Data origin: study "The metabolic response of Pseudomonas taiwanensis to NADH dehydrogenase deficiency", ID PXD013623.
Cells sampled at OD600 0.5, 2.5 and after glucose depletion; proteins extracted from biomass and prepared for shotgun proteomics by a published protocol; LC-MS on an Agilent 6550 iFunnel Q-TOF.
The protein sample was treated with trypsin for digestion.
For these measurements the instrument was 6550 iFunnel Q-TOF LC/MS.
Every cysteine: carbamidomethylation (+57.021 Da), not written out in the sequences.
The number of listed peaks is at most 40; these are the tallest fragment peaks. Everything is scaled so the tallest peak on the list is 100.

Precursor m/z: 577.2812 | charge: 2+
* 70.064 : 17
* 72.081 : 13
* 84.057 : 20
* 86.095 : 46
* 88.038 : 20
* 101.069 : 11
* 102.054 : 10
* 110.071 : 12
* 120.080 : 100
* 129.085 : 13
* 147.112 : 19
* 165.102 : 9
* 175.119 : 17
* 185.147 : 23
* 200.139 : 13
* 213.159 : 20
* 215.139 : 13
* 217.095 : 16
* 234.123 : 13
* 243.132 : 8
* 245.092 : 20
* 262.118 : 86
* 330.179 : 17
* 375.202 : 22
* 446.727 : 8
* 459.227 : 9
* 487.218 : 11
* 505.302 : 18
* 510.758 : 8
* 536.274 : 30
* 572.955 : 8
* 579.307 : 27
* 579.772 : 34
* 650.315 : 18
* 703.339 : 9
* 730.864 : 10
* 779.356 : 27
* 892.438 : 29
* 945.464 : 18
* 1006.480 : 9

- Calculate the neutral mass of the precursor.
  The expression (m/z − 1.00728) × 2 evaluates to 1152.548 Da.

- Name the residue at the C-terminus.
  Lysine (K)

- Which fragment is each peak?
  [(147.112, "y1 +K"), (536.274, "y4 +PYE"), (650.315, "y5 +N"), (779.356, "y6 +E"), (892.438, "y7 +I"), (446.727, "y7++"), (1006.480, "y8 +N"), (262.118, "b2 +FN"), (375.202, "b3 +I"), (245.092, "b2-NH3"), (487.218, "b4-NH3"), (234.123, "a2"), (215.139, "int IE-CO"), (243.132, "int IE"), (70.064, "imm(P)"), (86.095, "imm(L/I)"), (102.054, "imm(E)"), (120.080, "imm(F)")]

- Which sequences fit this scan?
  FNIENPYEK (prob. 0.90)

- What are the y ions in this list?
  y1, y4, y5, y6, y7 and y8.

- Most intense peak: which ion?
  m/z 120.080 = imm(F); the immonium ion of phenylalanine.